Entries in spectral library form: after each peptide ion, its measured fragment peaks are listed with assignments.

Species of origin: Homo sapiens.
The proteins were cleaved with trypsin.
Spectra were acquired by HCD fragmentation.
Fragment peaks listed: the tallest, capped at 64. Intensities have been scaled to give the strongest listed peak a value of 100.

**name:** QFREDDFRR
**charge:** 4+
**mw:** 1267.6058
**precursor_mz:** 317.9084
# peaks
102.06 <4.3> = immonium E
103.05 <3.6>
110.07 <3.7>
112.09 <9.4> = immonium R-NH3
115.09 <5.5>
120.08 <56.0> = immonium F
127.09 <3.8>
129.10 <13.2>
136.08 <4.2>
147.11 <4.5>
157.13 <6.2>
173.13 <21.2>
175.12 <22.6> = y_1
181.14 <3.2>
183.15 <5.0>
185.13 <5.0>
185.16 <3.0>
186.09 <4.4>
190.10 <4.5>
197.13 <5.5>
199.18 <5.4>
201.12 <4.2>
226.15 <2.8>
226.65 <13.2>
231.11 <15.8>
231.13 <7.3> = y_3-NH3++
239.65 <100.0> = y_3++
242.15 <3.1>
244.16 <7.0>
250.12 <3.1>
272.17 <3.2>
287.15 <10.9>
297.16 <9.3> = y_4++
304.18 <4.3> = FR internal
314.19 <5.9> = y_2-NH3
322.19 <8.6>
325.83 <2.7>
329.65 <6.7> = b_5-H2O++
354.68 <5.5> = y_5++
355.23 <4.1>
377.27 <6.0>
380.86 <3.2> = y_8+++
387.16 <7.4> = b_6-H2O++
389.23 <4.2>
391.11 <2.8>
393.22 <5.5>
408.27 <9.2>
410.19 <4.4> = y_6-H2O++
412.78 <5.5>
415.21 <9.9> = b_3-NH3
417.87 <4.2>
419.20 <3.4> = y_6++
452.29 <10.3>
461.26 <3.2> = y_3-NH3
482.31 <9.2>
498.20 <3.9>
506.31 <3.1>
521.35 <10.8>
535.32 <2.8>
645.26 <4.1>
649.37 <5.7>
659.28 <6.4> = b_5-NH3
663.27 <5.2>
774.31 <9.4> = b_6-NH3
Certainty: 0.99

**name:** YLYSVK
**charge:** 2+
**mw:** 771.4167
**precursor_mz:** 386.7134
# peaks
110.07 <1.2>
119.05 <6.2>
129.10 <10.9> = y_1-H2O
130.09 <11.2> = y_1-NH3
136.07 <100.0> = immonium Y
144.08 <1.8>
147.04 <2.1>
147.11 <16.2> = y_1
149.04 <1.0>
159.11 <1.3>
175.12 <2.3>
223.11 <1.1> = YS-CO internal
228.17 <2.0> = y_2-H2O
233.09 <2.2> = YS-H2O internal
246.18 <11.3> = y_2
249.13 <1.8>
249.16 <41.3> = a_2
251.10 <4.5> = YS internal
277.15 <4.3> = b_2
332.16 <4.0>
333.21 <8.7> = y_3
346.17 <1.9>
478.26 <3.7> = y_4-H2O
496.27 <21.0> = y_4
609.36 <8.0> = y_5
Certainty: 0.99